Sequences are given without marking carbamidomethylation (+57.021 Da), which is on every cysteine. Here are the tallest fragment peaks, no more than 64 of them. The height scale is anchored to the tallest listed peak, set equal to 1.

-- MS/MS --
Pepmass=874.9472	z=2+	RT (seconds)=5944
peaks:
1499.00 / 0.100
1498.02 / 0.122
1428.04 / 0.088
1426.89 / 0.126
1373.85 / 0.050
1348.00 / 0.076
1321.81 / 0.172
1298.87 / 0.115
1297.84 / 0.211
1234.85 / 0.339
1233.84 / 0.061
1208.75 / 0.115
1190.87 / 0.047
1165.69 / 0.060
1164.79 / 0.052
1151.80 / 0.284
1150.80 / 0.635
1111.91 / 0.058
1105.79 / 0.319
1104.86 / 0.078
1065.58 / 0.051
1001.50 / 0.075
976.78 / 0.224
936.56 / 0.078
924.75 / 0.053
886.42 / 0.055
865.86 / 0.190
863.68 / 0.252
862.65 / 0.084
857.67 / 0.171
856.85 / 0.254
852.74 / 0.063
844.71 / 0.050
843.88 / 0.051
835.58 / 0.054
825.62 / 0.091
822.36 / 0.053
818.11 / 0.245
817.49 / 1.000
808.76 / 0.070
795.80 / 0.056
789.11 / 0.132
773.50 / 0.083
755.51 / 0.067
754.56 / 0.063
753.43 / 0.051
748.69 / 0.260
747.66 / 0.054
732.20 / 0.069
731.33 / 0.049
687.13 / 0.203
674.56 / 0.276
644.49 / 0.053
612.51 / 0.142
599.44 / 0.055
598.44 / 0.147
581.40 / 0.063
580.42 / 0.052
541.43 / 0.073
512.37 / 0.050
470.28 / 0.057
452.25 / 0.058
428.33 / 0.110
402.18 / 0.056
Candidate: DGNDLEEIDK(+8)AITTAK(+8)
Probability: 0.99
Mods: a heavy SILAC label on K10 and a heavy SILAC label on K16; Precursor mass error: -0.7 ppm; Intensity explained: 48%; Bonds covered: 12 of 15; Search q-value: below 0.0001; Protein: Transketolase (tkt, P66962); Location: 218-233; Neutral mass: 1747.880 Da; Order taken from the database: T13-K16
Fragment ions:
- 402.18: b4
- 428.33: y4
- 541.43: y5
- 612.51: y6
- 644.49: b6
- 674.56: y12(2+)
- 732.20: y13(2+)
- 748.69: y7
- 755.51: b7-18
- 773.50: b7
- 789.11: y14(2+)
- 817.49: y15(2+)
- 863.68: y8
- 865.86: p-18(2+)
- 886.42: b8
- 976.78: y9
- 1001.50: b9
- 1105.79: y10
- 1208.75: b11
- 1234.85: y11
- 1321.81: b12
- 1348.00: y12

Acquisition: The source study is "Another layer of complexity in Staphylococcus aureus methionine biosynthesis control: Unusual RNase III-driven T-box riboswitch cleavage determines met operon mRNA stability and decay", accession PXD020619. Derived from Staphylococcus aureus subsp. aureus str. Newman. The digesting enzyme was trypsin. Fragmentation: CID. Fragment masses are of low resolution, good to about 0.5 m/z.